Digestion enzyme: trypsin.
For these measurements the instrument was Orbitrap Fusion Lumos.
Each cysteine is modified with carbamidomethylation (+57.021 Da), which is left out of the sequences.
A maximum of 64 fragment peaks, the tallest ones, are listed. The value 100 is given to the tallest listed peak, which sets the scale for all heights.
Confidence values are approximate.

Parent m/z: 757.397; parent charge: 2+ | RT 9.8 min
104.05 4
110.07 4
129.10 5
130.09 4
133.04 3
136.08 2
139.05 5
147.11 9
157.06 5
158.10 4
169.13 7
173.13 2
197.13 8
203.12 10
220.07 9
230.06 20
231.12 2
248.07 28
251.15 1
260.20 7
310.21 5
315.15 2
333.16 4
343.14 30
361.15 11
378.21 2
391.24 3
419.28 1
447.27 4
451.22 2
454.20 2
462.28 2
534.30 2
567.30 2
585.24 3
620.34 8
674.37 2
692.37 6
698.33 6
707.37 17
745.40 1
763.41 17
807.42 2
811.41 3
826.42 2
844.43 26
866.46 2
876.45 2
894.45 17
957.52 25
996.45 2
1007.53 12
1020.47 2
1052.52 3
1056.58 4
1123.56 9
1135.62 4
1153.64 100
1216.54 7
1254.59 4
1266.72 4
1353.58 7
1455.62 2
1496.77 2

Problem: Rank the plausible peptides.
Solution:
* CSIPVLHSSAAMLK, 99%

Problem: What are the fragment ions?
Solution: [(104.05, "imm(M)"), (110.07, "imm(H)"), (129.10, "y1-H2O"), (130.09, "y1-NH3"), (133.04, "a1"), (147.11, "y1"), (169.13, "int. PV-CO"), (197.13, "int. PV"), (220.07, "a2"), (230.06, "b2-H2O"), (248.07, "b2"), (251.15, "int. LH"), (260.20, "y2"), (310.21, "int. IPV"), (333.16, "a3"), (343.14, "b3-H2O"), (361.15, "b3"), (391.24, "y3"), (447.27, "int. PVLH"), (462.28, "y4"), (534.30, "int. PVLHS"), (620.34, "y6"), (707.37, "y7"), (807.42, "b7"), (826.42, "y8-H2O"), (844.43, "y8"), (866.46, "a8"), (894.45, "b8"), (957.52, "y9"), (1052.52, "b10"), (1056.58, "y10"), (1123.56, "b11"), (1135.62, "y11-H2O"), (1153.64, "y11"), (1254.59, "b12"), (1266.72, "y12")]

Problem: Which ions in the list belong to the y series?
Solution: y1, y2, y3, y4, y6, y7, y8, y9, y10, y11 and y12.

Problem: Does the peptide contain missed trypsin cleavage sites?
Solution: No site was missed.

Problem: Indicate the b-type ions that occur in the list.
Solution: b2, b3, b7, b8, b10, b11 and b12.

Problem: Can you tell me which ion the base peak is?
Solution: The signal at m/z 1153.64 is annotated y11: the last 11 residues (PVLHSSAAMLK), charge 1+.